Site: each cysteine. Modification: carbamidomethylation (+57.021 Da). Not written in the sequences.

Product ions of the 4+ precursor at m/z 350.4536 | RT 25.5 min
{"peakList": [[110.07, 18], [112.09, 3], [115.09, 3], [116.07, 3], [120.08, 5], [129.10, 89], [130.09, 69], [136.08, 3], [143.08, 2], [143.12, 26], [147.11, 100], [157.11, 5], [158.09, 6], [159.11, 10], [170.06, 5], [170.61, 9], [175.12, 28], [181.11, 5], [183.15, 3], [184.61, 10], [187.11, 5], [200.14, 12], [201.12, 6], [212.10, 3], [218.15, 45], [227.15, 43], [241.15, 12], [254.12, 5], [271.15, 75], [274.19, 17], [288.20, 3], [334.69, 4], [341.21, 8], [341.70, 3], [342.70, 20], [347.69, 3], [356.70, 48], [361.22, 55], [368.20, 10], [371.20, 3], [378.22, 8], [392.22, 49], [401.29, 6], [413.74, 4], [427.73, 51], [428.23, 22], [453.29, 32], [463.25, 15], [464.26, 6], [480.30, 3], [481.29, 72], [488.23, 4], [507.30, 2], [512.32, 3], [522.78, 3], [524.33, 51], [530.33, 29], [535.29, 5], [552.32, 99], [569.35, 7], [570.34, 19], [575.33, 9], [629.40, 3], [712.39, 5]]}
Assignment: VRFATHAAALSVR
Match confidence: 0.99
Elemental formula: C62H103N21O16; Calculated monoisotopic mass: 1397.7892 Da; Error: -2.8 ppm; Bond coverage: 8 of 12; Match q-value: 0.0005; Observed mass: 1397.785 Da
Ion assignments: {"y1": 175.12, "y2": 274.19, "y3": 361.22, "y3 2+": 181.11, "b5": 575.33, "b6": 712.39, "b6 2+": 356.70, "b7 2+": 392.22, "b8 2+": 427.73, "b9 2+": 463.25, "y1-H2O": 157.11, "y1-NH3": 158.09, "b2-NH3 2+": 120.08, "b6-H2O 2+": 347.69, "imm(H)": 110.07, "imm(R-NH3)": 112.09}

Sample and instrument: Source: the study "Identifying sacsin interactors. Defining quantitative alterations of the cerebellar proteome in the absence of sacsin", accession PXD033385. The study covers Homo sapiens and Mus musculus. Mouse cerebellum lysed in 8 M urea, in-solution trypsin digestion, label-free nLC-ESI-MS/MS on Orbitrap Exploris 480; sacsin immunoprecipitation eluates from differentiated SH-SY5Y cells analysed on Q Exactive HF. Recorded for this sample: strain: C57BL/6; material: cerebellum; genotype: wild type; extract: whole tissue lysate (8 M urea); method: Orbitrap Exploris 480. Digestion of the proteins employed trypsin. Fragmentation = HCD.